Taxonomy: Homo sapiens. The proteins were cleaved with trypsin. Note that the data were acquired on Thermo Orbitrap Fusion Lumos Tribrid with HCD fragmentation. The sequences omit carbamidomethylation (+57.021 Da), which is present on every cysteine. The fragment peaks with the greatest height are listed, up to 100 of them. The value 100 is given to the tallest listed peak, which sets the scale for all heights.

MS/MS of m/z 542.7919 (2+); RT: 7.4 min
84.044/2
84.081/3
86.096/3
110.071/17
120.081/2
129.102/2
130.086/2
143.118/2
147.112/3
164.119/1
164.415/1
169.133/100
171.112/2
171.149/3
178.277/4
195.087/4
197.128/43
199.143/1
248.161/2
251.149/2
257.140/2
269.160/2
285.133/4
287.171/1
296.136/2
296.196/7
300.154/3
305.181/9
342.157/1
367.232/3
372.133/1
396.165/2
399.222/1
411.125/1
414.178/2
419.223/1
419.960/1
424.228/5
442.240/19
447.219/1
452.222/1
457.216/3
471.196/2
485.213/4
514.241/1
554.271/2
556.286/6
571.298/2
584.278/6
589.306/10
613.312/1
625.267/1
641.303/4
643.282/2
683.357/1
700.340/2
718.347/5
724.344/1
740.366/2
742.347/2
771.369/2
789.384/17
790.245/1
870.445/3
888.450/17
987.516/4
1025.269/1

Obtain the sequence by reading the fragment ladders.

Precursor (2+) at m/z 542.7919: neutral mass 1083.569 Da.

The y-ion series, read from the C-terminus, with a start of 19.018 (water plus a proton):
y1 147.112: +128.094 = K
y2 248.161: +101.049 = T
y3 305.181: +57.020 = G
y4 442.240: +137.059 = H
y5 589.306: +147.066 = F
y6 718.347: +129.041 = E
y7 789.384: +71.037 = A
y8 888.450: +99.066 = V
y9 987.516: +99.066 = V
How far from the last y ion to MH+? 97.06 = P

The b ions, taken from the N-terminus, build up from a proton (1.007):
b2 197.128: +196.121 = maybe P + V; order not shown
b3 296.196: +99.068 = V
b4 367.232: +71.036 = A

Peptide match PVVAEFHGTK; calc. mass 1083.571 Da.

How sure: 0.99
What each peak is: 84.04 -> E-H2O immonium; 84.08 -> K-NH3 immonium; 110.07 -> H immonium; 120.08 -> F immonium; 129.10 -> y1-H2O; 130.09 -> y1-NH3; 143.12 -> int. VA-CO; 147.11 -> y1; 169.13 -> a2; 171.11 -> int. VA; 171.15 -> int. VV-CO; 195.09 -> int. HG; 197.13 -> b2; 199.14 -> int. VV; 248.16 -> y2; 257.14 -> int. FH-CO; 285.13 -> int. FH; 287.17 -> y3-H2O; 296.14 -> int. HGT; 296.20 -> b3; 300.15 -> int. VAE; 305.18 -> y3; 342.16 -> int. FHG; 367.23 -> b4; 396.17 -> int. EFH-H2O; 399.22 -> int. VVAE; 414.18 -> int. EFH; 424.23 -> y4-H2O; 442.24 -> y4; 471.20 -> int. EFHG; 485.21 -> int. AEFH; 571.30 -> y5-H2O; 589.31 -> y5; 700.34 -> y6-H2O; 718.35 -> y6; 771.37 -> y7-H2O; 789.38 -> y7; 870.45 -> y8-H2O; 888.45 -> y8; 987.52 -> y9